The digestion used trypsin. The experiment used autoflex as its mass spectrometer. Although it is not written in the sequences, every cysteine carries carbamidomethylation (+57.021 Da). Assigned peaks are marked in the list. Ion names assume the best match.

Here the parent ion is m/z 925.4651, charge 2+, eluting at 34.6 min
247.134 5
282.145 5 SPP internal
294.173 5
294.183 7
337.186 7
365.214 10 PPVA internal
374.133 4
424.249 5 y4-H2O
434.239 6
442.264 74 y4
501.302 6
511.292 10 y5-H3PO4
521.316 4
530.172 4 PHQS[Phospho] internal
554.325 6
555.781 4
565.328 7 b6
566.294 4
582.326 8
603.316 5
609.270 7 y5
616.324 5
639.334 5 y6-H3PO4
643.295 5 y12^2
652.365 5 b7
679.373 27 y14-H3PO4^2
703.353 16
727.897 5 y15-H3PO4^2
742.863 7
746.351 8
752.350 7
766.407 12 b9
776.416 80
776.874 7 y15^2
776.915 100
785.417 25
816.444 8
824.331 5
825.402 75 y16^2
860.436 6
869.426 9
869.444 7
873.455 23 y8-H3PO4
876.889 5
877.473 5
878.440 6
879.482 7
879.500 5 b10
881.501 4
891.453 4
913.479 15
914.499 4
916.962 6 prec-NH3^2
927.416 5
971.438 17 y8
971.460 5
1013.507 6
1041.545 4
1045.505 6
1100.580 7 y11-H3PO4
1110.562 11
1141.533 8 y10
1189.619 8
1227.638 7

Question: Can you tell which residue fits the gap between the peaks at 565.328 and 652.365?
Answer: Observed 87.037, residue mass 87.032, matched to serine (S).

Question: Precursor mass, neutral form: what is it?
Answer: First m/z − 1.00728, then × 2: 1848.916 Da.

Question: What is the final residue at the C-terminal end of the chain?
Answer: Residue: lysine (K).

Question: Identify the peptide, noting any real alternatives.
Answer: LSPPVASGGIPHQS[Phospho]PPTK (0.99)

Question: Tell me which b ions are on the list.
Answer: b6, b7, b9 and b10.